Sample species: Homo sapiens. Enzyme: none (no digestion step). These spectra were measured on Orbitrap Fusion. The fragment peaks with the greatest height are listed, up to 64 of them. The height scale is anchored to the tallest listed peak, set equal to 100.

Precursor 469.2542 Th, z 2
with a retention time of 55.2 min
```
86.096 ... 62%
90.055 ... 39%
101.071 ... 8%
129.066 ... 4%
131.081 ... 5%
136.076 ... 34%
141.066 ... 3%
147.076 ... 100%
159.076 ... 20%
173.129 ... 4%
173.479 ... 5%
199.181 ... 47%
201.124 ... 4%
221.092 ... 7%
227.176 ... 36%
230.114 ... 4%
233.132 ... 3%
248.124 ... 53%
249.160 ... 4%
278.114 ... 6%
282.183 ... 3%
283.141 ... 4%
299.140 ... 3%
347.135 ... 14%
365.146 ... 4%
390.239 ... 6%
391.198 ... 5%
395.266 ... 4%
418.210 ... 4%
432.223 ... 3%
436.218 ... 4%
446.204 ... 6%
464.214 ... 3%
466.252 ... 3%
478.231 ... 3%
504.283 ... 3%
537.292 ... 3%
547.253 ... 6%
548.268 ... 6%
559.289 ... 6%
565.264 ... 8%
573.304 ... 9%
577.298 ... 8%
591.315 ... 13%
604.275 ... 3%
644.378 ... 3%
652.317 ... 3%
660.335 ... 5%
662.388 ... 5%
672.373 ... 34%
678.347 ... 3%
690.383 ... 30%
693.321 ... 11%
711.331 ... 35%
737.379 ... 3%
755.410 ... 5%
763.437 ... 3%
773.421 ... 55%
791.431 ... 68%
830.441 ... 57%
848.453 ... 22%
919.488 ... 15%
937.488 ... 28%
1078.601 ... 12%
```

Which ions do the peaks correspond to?
| m/z | ion |
|---|---|
| 86.096 | imm. L/I |
| 90.055 | y1 |
| 129.066 | y2-H2O |
| 131.081 | int. TG-CO |
| 136.076 | imm. Y |
| 141.066 | int. TG-H2O |
| 147.076 | y2 |
| 159.076 | int. TG |
| 173.129 | int. VT-CO |
| 199.181 | a2 |
| 201.124 | int. VT |
| 221.092 | int. YG |
| 227.176 | b2 |
| 230.114 | y3-H2O |
| 248.124 | y3 |
| 278.114 | int. YGG |
| 365.146 | int. YGGS |
| 390.239 | b3 |
| 391.198 | int. IYGG |
| 504.283 | b5 |
| 548.268 | y7 |
| 573.304 | b6-H2O |
| 591.315 | b6 |
| 662.388 | a7 |
| 672.373 | b7-H2O |
| 690.383 | b7 |
| 693.321 | y8-H2O |
| 711.331 | y8 |
| 763.437 | a8 |
| 773.421 | b8-H2O |
| 791.431 | b8 |
| 830.441 | b9-H2O |
| 848.453 | b9 |

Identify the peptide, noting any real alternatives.
#1 IIYGGSVTGA (very high, 99%)

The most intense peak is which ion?
The annotation at m/z 147.076 is y2, which stands for the last 2 residues (GA), charge 1+.

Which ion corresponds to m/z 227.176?
m/z 227.176 is due to b2, that is, the first 2 residues (II), charge 1+.

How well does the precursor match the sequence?
The error is +2.3 ppm, given a calculated m/z of 469.2531.